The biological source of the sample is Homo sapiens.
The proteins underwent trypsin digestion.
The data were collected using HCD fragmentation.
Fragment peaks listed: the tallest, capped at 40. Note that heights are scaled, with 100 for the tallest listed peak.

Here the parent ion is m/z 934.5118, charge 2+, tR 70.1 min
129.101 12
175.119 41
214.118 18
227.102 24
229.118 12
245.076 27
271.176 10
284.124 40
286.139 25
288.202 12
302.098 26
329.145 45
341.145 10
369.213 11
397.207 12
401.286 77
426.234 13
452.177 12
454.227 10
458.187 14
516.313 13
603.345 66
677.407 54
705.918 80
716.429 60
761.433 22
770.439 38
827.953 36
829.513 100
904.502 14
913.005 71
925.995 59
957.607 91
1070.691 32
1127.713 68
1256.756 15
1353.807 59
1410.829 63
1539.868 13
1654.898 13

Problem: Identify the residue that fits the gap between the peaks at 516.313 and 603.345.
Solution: Observed difference: 87.032. Matching residue: serine (S). Residue mass: 87.032.

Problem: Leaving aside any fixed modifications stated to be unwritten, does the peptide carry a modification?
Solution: Yes, the peptide carries carbamylation on the N-terminus.

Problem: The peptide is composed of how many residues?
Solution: 17 residues long.

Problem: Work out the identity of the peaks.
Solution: {"y1+": 175.12, "b2+": 214.12, "internal-PE": 227.10, "internal-ID": 229.12, "internal-DE": 245.08, "y2-NH3+": 271.18, "internal-EGP": 284.12, "y2+": 288.20, "internal-DEG": 302.10, "b3+": 329.15, "internal-GPEG": 341.15, "internal-PEGL": 397.21, "y3+": 401.29, "b4+": 458.19, "y4+": 516.31, "y5+": 603.35, "y12++": 677.41, "y13++": 705.92, "y6+": 716.43, "y14-H2O++": 761.43, "y14++": 770.44, "y15++": 827.95, "y7+": 829.51, "precursor-NH3++": 926.00, "y8+": 957.61, "y9+": 1070.69, "y10+": 1127.71, "y11+": 1256.76, "y12+": 1353.81, "y13+": 1410.83, "y14+": 1539.87, "y15+": 1654.90}

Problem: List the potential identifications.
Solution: [+43.0058]-GIDEGPEGLKLISDIIR, probability 99%

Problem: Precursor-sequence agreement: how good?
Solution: The calculated m/z is 934.5098, so the error is +2.1 ppm.

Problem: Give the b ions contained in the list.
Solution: b2, b3 and b4.

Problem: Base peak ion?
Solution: The peak at m/z 829.513 comes from y7+, that is, the last 7 residues (LISDIIR), charge 1+.

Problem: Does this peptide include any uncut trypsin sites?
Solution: 1 (after K10).